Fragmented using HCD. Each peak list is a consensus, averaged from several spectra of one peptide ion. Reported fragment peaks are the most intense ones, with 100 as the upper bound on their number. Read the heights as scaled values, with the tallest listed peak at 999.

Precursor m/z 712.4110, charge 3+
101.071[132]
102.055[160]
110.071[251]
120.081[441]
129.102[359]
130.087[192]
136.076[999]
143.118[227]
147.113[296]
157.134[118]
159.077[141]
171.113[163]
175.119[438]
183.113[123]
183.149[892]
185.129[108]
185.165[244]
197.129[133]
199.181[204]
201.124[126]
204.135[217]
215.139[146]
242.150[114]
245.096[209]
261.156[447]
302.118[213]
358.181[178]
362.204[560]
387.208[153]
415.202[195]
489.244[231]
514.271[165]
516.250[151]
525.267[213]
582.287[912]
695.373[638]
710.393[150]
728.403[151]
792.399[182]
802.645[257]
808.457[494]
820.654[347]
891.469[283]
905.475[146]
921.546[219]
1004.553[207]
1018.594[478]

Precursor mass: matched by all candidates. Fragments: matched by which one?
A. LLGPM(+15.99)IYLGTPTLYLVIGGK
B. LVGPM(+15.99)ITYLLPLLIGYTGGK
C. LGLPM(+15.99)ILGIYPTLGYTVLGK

B fits best.

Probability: 0.99
Peak identities: [(129.102, "y1-H2O"), (130.087, "y1-NH3"), (136.076, "immonium Y"), (143.118, "int IG-CO"), (147.113, "y1"), (159.077, "int TG"), (171.113, "int IG"), (185.165, "a2"), (197.129, "int IT-H2O"), (204.135, "y2"), (215.139, "int IT"), (245.096, "int PM(+15.99)"), (261.156, "y3"), (302.118, "int GPM(+15.99)"), (358.181, "int PM(+15.99)I"), (362.204, "y4"), (415.202, "int GPM(+15.99)I"), (514.271, "b5"), (525.267, "y5"), (582.287, "y6"), (695.373, "y7"), (710.393, "b7-H2O"), (728.403, "b7"), (808.457, "y8"), (891.469, "b8"), (921.546, "y9"), (1004.553, "b9"), (1018.594, "y10")]